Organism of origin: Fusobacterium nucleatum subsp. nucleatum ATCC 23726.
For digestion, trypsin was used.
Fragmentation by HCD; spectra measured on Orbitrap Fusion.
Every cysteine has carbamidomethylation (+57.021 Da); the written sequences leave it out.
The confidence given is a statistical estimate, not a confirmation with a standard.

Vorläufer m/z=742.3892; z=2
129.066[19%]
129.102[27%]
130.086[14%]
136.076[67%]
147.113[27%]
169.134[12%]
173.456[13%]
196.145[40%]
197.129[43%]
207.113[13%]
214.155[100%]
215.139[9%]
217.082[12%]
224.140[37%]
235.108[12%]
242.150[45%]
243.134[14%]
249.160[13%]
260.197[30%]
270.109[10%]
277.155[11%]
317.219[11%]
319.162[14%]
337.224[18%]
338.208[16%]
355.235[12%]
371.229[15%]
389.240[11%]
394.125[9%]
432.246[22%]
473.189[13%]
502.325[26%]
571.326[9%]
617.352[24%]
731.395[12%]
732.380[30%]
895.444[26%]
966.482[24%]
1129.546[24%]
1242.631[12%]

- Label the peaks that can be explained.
  147.113 [y1 +K], 260.197 [y2 +L], 389.240 [y3 +E], 502.325 [y4 +L], 617.352 [y5 +D], 732.380 [y6 +N[+0.9840]], 895.444 [y7 +Y], 966.482 [y8 +A], 1129.546 [y9 +Y], 1242.631 [y10 +I], 242.150 [b2 +QI], 355.235 [b3 +I], 129.102 [y1-H2O], 130.086 [y1-NH3], 371.229 [y3-H2O], 224.140 [b2-H2O], 337.224 [b3-H2O], 338.208 [b3-NH3], 571.326 [b5-H2O], 214.155 [a2], 207.113 [int YA-CO], 215.139 [int LE-CO], 235.108 [int YA], 243.134 [int LE], 249.160 [int IY-CO], 277.155 [int IY], 394.125 [int YN[+0.9840]D], 473.189 [int N[+0.9840]DLE], 136.076 [Imm-Y]

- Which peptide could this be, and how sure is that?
  QIIYAYN[+0.9840]DLELK
Confidence: near certain

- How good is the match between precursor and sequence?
  The m/z should be 742.3876 in theory, so the error is +2.2 ppm.

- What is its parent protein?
  DNA gyrase subunit B (gyrB, D5RE78), residues 545 to 556.